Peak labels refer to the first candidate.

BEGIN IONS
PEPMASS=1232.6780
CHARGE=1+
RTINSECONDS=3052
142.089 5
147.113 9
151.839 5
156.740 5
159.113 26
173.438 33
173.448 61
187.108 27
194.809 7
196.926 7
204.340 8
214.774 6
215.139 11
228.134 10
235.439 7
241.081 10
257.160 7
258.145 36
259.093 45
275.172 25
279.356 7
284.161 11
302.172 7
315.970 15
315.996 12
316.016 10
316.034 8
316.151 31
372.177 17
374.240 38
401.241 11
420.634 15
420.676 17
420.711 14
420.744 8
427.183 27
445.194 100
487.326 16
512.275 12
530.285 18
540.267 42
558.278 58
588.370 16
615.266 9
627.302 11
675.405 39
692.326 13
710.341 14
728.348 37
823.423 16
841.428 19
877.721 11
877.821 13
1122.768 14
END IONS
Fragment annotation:
- y1, 147.113
- y2, 275.172
- y3, 374.240
- y4, 487.326
- y5, 588.370
- y6, 675.405
- b2, 187.108
- b3, 316.151
- b4, 445.194
- b5, 558.278
- y2-18, 257.160
- b5-18, 540.267
- b6-18, 627.302
- b7-18, 728.348
- b8-18, 841.428
- a2, 159.113
- a5, 530.285
- internal TL, 215.139
- internal VQ, 228.134
- internal EE-18, 241.081
- internal EE, 259.093
- internal IST-18, 284.161
- internal IST, 302.172
- internal EEI, 372.177
- internal STLV, 401.241
Possible sequences:
1. SVEEISTLVQK (secure, 99%)
Calculated monoisotopic mass: 1231.6660 Da
Bonds covered: 9 of 10
Protein match: Large ribosomal subunit protein mL43 (MRPL43, Q8N983)
Observed mass: 1231.671 Da

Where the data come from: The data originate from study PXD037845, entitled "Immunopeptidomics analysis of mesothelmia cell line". The sample comes from Homo sapiens. No digest: the peptides were measured without adding a protease. MS instrument: Orbitrap Fusion.